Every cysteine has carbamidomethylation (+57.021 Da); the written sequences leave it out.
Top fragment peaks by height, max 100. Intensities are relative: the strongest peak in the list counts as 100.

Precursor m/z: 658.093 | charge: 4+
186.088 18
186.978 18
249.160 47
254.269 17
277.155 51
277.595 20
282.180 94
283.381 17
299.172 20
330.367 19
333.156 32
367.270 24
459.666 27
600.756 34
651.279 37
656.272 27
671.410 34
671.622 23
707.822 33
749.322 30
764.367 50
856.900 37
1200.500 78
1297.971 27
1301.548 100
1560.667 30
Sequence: IYVPALIFGQLLTSSNYDDDEKK, high, 90%
Chemical formula: C120H185N27O39; Share of listed intensity explained: 70%; Cleavages seen: 7 of 22; Protein match: DNA topoisomerase 2-alpha (Top2a, Q01320); Organism: Mus musculus; Order taken from the database: I1-Y2, V3-F8, G9-Q10, S14-Y17, D18-K23
Peak annotations: 1301.55 -> y11+, 282.18 -> internal PAL, 1200.50 -> y10+, 277.16 -> b2+, 764.37 -> y13++, 249.16 -> a2+, 856.90 -> y15++, 651.28 -> y11++, 600.76 -> y10++, 707.82 -> y12++, 333.16 -> internal FGQ, 749.32 -> y6+, 299.17 -> internal GQL, 186.09 -> internal GQ

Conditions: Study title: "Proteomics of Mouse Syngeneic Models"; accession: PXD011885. Material from Mus musculus was analysed. Recorded for this sample: strain: LLCsr; tumor type: lung cancer; extract: membrane-enriched fraction. Proteins were subjected to digestion with trypsin. Instrument used: Q Exactive. Fragmentation used: HCD.